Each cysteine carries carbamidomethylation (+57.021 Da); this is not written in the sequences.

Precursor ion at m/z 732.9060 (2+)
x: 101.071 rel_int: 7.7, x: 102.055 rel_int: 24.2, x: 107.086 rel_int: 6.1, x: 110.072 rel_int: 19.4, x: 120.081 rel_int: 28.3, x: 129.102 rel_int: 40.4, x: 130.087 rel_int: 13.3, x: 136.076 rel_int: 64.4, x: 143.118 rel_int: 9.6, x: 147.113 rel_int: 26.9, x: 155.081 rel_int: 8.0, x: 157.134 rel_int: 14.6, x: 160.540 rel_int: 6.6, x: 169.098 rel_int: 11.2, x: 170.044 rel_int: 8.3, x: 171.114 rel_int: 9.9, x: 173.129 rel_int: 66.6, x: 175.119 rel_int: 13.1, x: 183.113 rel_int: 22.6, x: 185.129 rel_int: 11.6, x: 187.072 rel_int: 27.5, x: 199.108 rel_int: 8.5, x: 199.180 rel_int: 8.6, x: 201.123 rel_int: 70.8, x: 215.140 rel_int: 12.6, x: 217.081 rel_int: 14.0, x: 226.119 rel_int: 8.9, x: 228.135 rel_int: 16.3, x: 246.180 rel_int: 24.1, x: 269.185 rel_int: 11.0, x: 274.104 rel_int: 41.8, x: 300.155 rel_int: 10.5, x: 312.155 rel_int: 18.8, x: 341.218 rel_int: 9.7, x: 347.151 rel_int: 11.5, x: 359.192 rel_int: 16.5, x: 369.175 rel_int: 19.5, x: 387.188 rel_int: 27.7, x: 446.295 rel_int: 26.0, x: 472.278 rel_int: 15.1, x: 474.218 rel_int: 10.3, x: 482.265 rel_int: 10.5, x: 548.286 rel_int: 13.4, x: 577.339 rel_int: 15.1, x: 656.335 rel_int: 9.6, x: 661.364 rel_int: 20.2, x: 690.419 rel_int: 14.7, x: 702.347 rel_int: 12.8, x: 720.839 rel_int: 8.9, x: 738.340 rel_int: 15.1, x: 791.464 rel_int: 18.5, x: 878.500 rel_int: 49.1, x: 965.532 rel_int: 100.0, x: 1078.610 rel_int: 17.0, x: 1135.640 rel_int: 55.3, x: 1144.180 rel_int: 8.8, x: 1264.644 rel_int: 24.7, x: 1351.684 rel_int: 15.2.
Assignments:
y1 +K	147.113
y2 +V	246.180
y4 +SI	446.295
y5 +M	577.339
y6 +L	690.419
y7 +T	791.464
y8 +S	878.500
y9 +S	965.532
y10 +L	1078.610
y11 +G	1135.640
b2 +LS	201.123
b4 +EG	387.188
y1-H2O	129.102
y1-NH3	130.087
b2-H2O	183.113
b3-H2O	312.155
b4-H2O	369.175
b5-H2O	482.265
b7-H2O	656.335
a2	173.129
a4	359.192
internal-GL-CO	143.118
internal-GL	171.114
internal-EG	187.072
internal-TL	215.140
internal-SE	217.081
internal-SEG	274.104
internal-EGL	300.155
immonium E	102.055
Peptide candidates:
1. LSEGLSSTLMSIVK (prob. 99%)
Modified residues: none | Calculated monoisotopic mass: 1463.7905 Da

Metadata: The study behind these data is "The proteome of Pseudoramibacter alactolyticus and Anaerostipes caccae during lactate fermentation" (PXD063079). The study covers Anaerostipes caccae and Pseudoramibacter alactolyticus. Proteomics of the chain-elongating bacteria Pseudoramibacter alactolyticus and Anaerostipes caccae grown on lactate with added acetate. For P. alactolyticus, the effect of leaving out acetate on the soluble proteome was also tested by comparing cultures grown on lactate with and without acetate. Cleavage enzyme: trypsin. Tandem mass spectra were obtained on Q Exactive by means of HCD fragmentation.